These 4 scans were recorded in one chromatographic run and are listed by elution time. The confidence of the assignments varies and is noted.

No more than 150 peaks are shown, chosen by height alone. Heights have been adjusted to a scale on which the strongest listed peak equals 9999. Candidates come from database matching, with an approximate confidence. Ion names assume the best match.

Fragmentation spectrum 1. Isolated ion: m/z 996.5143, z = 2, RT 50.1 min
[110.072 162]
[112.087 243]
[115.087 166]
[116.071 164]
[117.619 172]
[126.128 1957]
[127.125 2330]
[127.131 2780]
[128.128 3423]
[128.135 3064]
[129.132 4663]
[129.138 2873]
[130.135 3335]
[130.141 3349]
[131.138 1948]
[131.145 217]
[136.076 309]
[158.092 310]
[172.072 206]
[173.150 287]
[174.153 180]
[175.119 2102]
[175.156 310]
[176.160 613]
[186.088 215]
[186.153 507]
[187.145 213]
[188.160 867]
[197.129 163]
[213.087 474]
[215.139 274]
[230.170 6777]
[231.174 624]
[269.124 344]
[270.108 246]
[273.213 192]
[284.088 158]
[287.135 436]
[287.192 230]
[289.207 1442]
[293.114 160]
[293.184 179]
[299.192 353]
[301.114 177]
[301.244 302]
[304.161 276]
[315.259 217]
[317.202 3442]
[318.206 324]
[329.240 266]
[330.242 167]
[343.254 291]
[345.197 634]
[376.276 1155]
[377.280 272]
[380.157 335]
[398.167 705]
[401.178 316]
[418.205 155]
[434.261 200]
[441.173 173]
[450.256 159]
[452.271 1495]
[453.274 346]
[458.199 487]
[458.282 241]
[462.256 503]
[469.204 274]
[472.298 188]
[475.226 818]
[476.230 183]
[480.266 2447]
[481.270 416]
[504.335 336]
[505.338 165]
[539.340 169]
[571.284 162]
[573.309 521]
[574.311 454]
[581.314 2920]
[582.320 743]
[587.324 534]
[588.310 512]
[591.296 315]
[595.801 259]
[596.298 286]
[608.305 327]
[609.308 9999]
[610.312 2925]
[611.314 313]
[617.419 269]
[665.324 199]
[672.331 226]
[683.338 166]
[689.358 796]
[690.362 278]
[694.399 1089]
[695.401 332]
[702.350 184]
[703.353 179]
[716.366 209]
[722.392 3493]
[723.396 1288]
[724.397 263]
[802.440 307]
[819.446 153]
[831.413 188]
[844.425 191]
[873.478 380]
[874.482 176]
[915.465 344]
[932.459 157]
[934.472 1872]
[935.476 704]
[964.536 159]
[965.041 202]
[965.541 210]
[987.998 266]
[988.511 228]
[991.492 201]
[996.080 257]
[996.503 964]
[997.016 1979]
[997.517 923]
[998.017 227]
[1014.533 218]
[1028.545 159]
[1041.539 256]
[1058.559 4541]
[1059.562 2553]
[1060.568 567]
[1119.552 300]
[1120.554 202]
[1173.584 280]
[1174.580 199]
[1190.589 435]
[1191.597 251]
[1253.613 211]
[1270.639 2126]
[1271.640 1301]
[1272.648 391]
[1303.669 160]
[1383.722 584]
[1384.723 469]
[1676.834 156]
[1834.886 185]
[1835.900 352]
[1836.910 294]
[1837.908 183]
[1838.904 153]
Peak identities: y1 +R at 175.119, y2 +E at 304.161, y3 +N at 418.205, y4 +G at 475.226, y5 +I at 588.310, y6 +T at 689.358, y7 +I at 802.440, y8 +A at 873.478, y10 +GQ at 1058.559, y11 +D at 1173.584, y12 +P at 1270.639, y13 +L at 1383.722, b1 +[TMT6plex]-S at 317.202, b2 +Y at 480.266, b3 +E at 609.308, b4 +L at 722.392, b5 +P at 819.446, b6 +D at 934.472, b7 +G at 991.492, b8 +Q at 1119.552, b9 +A at 1190.589, b10 +I at 1303.669, y1-17 at 158.092, y2-17 at 287.135, y3-17 at 401.178, y4-17 at 458.199, y5-17 at 571.284, y6-17 at 672.331, y10-17 at 1041.539, y12-17 at 1253.613, b2-18 at 462.256, b3-18 at 591.296, a1 at 289.207, a2 at 452.271, a3 at 581.314, a4 at 694.399, precursor-17^2+ at 987.998, int(GN) at 172.072, int(GQ) at 186.088, int(IT-28) at 187.145, int(IT-18) at 197.129, int(PD) at 213.087, int(IT) at 215.139, int(PDG) at 270.108, int(YE) at 293.114, int(DGQ) at 301.114, int(PDGQ) at 398.167, int(PDGQA) at 469.204, R-17 immonium at 112.087, Y immonium at 136.076, tag ion at 230.170, reporter ion at 126.128, reporter ion at 127.125, reporter ion at 127.131, reporter ion at 128.128, reporter ion at 128.135, reporter ion at 129.132, reporter ion at 129.138, reporter ion at 130.135, reporter ion at 130.141, reporter ion at 131.138, reporter ion at 131.145, tag ion iso1 at 231.174, b1 iso1 at 318.206, a2 iso1 at 453.274, y4 iso1 at 476.230, b2 iso1 at 481.270, a3 iso1 at 582.320, b3 iso1 at 610.312, b3 iso2 at 611.314, y6 iso1 at 690.362, a4 iso1 at 695.401, b4 iso1 at 723.396, b4 iso2 at 724.397, y8 iso1 at 874.482, b6 iso1 at 935.476, y10 iso1 at 1059.562, y10 iso2 at 1060.568, b8 iso1 at 1120.554, y11 iso1 at 1174.580, b9 iso1 at 1191.597, y12 iso1 at 1271.640, y12 iso2 at 1272.648, y13 iso1 at 1384.723
Proposed peptide: [TMT6plex]-SYELPDGQAITIGNER
ID confidence: moderate
Also possible: n/a
Precursor neutral mass: 1991.014 Da

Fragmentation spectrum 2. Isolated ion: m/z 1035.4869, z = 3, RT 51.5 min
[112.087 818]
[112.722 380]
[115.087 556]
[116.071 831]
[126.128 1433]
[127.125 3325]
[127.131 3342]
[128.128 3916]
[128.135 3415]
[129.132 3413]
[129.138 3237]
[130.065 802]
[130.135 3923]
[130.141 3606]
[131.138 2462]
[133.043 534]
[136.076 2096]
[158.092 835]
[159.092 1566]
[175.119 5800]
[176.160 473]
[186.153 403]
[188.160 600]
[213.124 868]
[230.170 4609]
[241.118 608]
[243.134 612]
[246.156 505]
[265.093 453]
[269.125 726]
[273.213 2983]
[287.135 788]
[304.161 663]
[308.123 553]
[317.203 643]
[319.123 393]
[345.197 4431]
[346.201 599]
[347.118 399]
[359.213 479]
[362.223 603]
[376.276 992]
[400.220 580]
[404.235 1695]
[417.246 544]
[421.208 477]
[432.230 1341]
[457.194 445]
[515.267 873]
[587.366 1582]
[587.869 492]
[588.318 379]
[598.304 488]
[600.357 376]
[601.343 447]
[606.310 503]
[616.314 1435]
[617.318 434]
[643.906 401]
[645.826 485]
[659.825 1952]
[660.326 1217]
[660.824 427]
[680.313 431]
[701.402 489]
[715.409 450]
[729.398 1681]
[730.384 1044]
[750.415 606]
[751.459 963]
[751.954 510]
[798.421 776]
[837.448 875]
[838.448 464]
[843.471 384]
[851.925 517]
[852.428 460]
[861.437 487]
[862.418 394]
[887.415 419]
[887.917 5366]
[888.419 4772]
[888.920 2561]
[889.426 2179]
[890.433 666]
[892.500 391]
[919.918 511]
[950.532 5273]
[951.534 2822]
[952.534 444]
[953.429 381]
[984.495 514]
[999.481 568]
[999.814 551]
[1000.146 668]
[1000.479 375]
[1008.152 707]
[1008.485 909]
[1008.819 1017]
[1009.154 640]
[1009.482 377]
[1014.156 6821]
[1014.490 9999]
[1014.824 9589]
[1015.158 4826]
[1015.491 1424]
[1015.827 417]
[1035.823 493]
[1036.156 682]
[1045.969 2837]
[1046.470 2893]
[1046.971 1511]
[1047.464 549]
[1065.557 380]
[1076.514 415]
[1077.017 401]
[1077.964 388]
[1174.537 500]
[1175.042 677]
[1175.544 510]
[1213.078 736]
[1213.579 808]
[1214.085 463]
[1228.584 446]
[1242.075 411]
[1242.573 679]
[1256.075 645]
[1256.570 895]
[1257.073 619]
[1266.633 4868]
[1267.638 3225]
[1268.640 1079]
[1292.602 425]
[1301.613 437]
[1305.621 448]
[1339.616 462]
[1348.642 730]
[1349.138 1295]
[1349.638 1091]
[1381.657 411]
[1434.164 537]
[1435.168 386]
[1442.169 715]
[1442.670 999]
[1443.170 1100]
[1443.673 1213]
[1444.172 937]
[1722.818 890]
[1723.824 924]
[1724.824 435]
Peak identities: y1 +R at 175.119, y2 +E at 304.161, y3 +I at 417.246, y6 +GYI at 750.415, y7 +S at 837.448, y8 +I at 950.532, y9 +D at 1065.557, y12 +GGS at 1266.633, y13 +D at 1381.657, y16 +PE[Methyl]T at 1722.818, y19^2+ +WSR at 1076.514, y21^2+ +LC[Carbamidomethyl] at 1213.078, b1 +[TMT6plex]-D at 345.197, b2 +S at 432.230, b4 +M[Oxidation]T at 680.313, b6 +LC[Carbamidomethyl] at 953.429, b13^2+ at 919.918, b17^2+ at 1077.964, y1-17 at 158.092, y2-17 at 287.135, y3-17 at 400.220, b3-64 at 515.267, b4-64 at 616.314, b5-64 at 729.398, b6-64 at 889.426, a1 at 317.203, a2 at 404.235, precursor-64^3+ at 1014.156, int(SGY) at 308.123, int(ISGY) at 421.208, int(PE[Methyl]TD) at 457.194, R-17 immonium at 112.087, C(cam) immonium at 133.043, Y immonium at 136.076, W immonium at 159.092, tag ion at 230.170, reporter ion at 126.128, reporter ion at 127.125, reporter ion at 127.131, reporter ion at 128.128, reporter ion at 128.135, reporter ion at 129.132, reporter ion at 129.138, reporter ion at 130.135, reporter ion at 130.141, reporter ion at 131.138, b1 iso1 at 346.201, b4-64 iso1 at 617.318, y7 iso1 at 838.448, b6-64 iso1 at 890.433, y8 iso1 at 951.534, y8 iso2 at 952.534, precursor-64^3+ iso1 at 1014.490, precursor-64^3+ iso2 at 1014.824, precursor-64^3+ iso3 at 1015.158, y19^2+ iso1 at 1077.017, y21^2+ iso1 at 1213.579, y21^2+ iso2 at 1214.085, y12 iso1 at 1267.638, y12 iso2 at 1268.640, y16 iso1 at 1723.824, y16 iso2 at 1724.824
Proposed peptide: [TMT6plex]-DSM[Oxidation]TLC[Carbamidomethyl]WSRPE[Methyl]TDGGSDISGYIIER
ID confidence: strong
Also possible: n/a
Formula: C128[13C]4H207N34[15N]O47S2; Calculated monoisotopic mass: 3103.4430 Da; Precursor neutral mass: 3103.439 Da

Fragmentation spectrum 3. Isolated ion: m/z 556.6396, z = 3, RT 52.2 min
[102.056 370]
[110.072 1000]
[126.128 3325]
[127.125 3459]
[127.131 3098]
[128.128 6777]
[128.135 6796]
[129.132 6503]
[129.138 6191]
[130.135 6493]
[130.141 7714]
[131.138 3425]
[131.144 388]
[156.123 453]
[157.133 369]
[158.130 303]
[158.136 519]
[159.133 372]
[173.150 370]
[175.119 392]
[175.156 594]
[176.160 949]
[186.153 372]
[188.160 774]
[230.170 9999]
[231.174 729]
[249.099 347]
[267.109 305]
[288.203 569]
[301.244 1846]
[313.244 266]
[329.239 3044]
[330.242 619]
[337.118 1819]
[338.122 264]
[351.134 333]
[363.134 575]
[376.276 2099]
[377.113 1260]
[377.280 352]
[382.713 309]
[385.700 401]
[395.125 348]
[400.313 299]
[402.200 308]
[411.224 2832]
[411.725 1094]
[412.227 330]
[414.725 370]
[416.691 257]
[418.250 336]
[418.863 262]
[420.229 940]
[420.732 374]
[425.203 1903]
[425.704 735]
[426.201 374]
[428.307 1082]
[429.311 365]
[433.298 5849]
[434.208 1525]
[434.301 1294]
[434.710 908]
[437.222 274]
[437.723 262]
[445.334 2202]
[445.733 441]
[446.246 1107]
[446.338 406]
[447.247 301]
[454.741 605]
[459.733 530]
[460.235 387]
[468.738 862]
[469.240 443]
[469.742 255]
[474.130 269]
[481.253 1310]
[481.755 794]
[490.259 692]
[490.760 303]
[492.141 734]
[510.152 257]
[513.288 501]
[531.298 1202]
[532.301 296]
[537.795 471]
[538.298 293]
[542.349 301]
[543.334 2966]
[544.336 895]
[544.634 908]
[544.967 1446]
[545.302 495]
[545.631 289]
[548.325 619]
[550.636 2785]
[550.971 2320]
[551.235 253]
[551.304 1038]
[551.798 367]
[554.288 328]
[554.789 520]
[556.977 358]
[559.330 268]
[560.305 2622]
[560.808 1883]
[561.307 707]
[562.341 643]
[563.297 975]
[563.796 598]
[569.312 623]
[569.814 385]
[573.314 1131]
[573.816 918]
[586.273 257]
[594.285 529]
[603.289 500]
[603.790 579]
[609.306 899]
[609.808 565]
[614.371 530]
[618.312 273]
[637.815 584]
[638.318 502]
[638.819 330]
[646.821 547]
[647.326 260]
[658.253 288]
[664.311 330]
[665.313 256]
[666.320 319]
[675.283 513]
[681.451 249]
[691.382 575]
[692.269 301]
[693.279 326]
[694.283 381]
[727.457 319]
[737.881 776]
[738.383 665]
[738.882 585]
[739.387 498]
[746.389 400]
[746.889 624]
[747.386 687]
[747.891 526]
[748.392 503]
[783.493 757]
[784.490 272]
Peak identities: y1 +K[TMT6plex] at 376.276, y2 +G at 433.298, y3 +D[Cation:Ca] at 586.273, y5^2+ +AI at 385.700, y9^2+ at 563.297, b1 +[TMT6plex]-V at 329.239, b2 +V at 428.307, b3 +D at 543.334, b4 +A at 614.371, b5 +L at 727.457, y6-17^2+ at 434.208, y9-18^2+ at 554.288, a1 at 301.244, a2 at 400.313, precursor-18^3+ at 550.636, int(AID[Cation:Ca]G) at 395.125, tag ion at 230.170, reporter ion at 126.128, reporter ion at 127.125, reporter ion at 127.131, reporter ion at 128.128, reporter ion at 128.135, reporter ion at 129.132, reporter ion at 129.138, reporter ion at 130.135, reporter ion at 130.141, reporter ion at 131.138, reporter ion at 131.144, tag ion iso1 at 231.174, b1 iso1 at 330.242, y1 iso1 at 377.280, b2 iso1 at 429.311, y2 iso1 at 434.301, y6-17^2+ iso1 at 434.710, b3 iso1 at 544.336, precursor-18^3+ iso1 at 550.971, precursor-18^3+ iso2 at 551.304, y9^2+ iso1 at 563.796
Proposed peptide: [TMT6plex]-VVDALGNAIDGK[TMT6plex] + a calcium ion in place of two protons (+37.947 Da) (site open)
ID confidence: strong
Also possible: n/a
Precursor neutral mass: 1666.897 Da

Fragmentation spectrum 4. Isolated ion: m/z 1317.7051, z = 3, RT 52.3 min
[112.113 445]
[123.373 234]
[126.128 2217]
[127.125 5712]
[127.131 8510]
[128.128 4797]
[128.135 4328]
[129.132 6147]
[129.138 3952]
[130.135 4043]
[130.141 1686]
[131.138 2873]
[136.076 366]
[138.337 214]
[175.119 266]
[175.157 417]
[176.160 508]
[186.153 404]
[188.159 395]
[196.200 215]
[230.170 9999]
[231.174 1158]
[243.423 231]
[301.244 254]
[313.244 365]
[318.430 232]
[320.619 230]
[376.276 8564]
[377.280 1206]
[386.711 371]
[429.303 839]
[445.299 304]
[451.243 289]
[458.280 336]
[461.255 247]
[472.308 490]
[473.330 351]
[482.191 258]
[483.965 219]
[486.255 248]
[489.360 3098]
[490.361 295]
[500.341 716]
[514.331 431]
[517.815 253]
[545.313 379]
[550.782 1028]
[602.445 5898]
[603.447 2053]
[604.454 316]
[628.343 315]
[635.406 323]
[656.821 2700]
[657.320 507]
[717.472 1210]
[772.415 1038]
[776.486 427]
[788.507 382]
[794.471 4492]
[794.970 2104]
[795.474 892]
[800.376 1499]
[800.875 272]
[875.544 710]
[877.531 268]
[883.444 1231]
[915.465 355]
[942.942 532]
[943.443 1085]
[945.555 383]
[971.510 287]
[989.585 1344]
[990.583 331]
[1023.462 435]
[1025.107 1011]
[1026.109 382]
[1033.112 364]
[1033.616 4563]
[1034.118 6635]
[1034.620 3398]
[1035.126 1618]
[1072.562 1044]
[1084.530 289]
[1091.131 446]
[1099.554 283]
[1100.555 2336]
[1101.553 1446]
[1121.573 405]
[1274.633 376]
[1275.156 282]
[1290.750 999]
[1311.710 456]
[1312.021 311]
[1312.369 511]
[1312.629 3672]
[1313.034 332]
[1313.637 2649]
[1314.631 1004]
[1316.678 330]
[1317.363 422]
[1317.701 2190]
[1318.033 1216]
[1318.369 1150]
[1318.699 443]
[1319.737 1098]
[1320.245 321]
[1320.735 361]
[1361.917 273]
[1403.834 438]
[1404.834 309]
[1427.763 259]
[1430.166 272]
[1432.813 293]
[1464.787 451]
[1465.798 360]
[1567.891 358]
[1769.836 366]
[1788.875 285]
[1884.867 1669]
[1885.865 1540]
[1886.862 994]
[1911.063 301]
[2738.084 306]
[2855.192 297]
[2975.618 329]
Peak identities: y1 +K[TMT6plex] at 376.276, y2 +L at 489.360, y3 +L at 602.445, y4 +D at 717.472, y5 +A at 788.507, y6 +S at 875.544, y7 +N at 989.585, y10 +TSL at 1290.750, y11 +L at 1403.834, y15^2+ at 1033.616, y16^2+ +D at 1091.131, y21^2+ at 1319.737, b2 +[TMT6plex]-QR at 514.331, b4 +EE at 772.415, b4^2+ at 386.711, b6 +QA at 971.510, b6^2+ at 486.255, b7 +E at 1100.555, b7^2+ at 550.782, b9 +PD at 1312.629, b9^2+ at 656.821, b12^2+ +GTE at 800.376, b14 +VA at 1769.836, b15 +D at 1884.867, b15^2+ at 942.942, b16^2+ +K[TMT6plex] at 1121.573, y15-17^2+ at 1025.107, b5-17 at 883.444, a7 at 1072.562, precursor^3+ at 1317.363, int(K[TMT6plex]A) at 429.303, int(K[TMT6plex]AA) at 500.341, Y immonium at 136.076, tag ion at 230.170, reporter ion at 126.128, reporter ion at 127.125, reporter ion at 127.131, reporter ion at 128.128, reporter ion at 128.135, reporter ion at 129.132, reporter ion at 129.138, reporter ion at 130.135, reporter ion at 130.141, reporter ion at 131.138, tag ion iso1 at 231.174, y1 iso1 at 377.280, y2 iso1 at 490.361, y3 iso1 at 603.447, y3 iso2 at 604.454, b9^2+ iso1 at 657.320, b12^2+ iso1 at 800.875, b15^2+ iso1 at 943.443, y7 iso1 at 990.583, y15^2+ iso1 at 1034.118, y15^2+ iso2 at 1034.620, y15^2+ iso3 at 1035.126, b7 iso1 at 1101.553, b9 iso1 at 1313.637, b9 iso2 at 1314.631, precursor^3+ iso1 at 1317.701, precursor^3+ iso2 at 1318.033, precursor^3+ iso3 at 1318.369, y21^2+ iso1 at 1320.245, y21^2+ iso2 at 1320.735, y11 iso1 at 1404.834, b15 iso1 at 1885.865, b15 iso2 at 1886.862
Proposed peptide: [TMT6plex]-QREEQAEPDGTEVADK[TMT6plex]AAYLTSLNSADLLK[TMT6plex] as its M+1 isotope
ID confidence: very strong
Also possible: n/a
Formula: C162[13C]12H284N41[15N]3O59; Calculated monoisotopic mass: 3949.0889 Da; Precursor neutral mass: 3950.093 Da (M+1 peak)

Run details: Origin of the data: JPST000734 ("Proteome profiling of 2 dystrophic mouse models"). Material from Mus musculus was analysed. The sample: strain: C57BL/6 background; material: tibialis anterior muscle; health: mixed: healthy and Duchenne muscular dystrophy models; time: 16 weeks of age; multiplexed genotypes: wild type, mdx, mdx52 (3 mice each); fraction: IEF fraction 24. Proteins were digested with trypsin. Acquisition details: instrument Q Exactive, fragmentation HCD.